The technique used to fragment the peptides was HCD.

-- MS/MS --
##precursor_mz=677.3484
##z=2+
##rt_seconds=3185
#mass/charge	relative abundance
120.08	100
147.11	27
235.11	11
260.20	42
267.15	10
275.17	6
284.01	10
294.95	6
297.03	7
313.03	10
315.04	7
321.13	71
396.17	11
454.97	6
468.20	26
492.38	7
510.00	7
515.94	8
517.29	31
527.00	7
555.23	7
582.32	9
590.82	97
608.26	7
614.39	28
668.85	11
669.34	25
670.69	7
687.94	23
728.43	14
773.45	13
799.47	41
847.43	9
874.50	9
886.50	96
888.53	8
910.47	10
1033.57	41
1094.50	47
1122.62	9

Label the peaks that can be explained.
147.11 y1 +K
260.20 y2 +L
614.39 y5 +PKE
728.43 y6 +N
799.47 y7 +A
886.50 y8 +S
1033.57 y9 +F
517.29 y9(2+)
590.82 y10(2+) +F
321.13 b2 +(ac)-MF
468.20 b3 +F
555.23 b4 +S
1094.50 b9
608.26 b5-H2O
235.11 int. FS
120.08 F immonium

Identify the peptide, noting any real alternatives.
1. (ac)-MFFSANPKELK (99%)

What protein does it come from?
Regulator of G-protein signaling 1 (RGS1, Q08116), residues 17 to 27.

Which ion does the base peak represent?
The signal at m/z 120.08 corresponds to F immonium, namely the immonium ion of phenylalanine.

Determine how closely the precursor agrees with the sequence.
Taking 677.3472 as the calculated m/z, the error equals +1.8 ppm.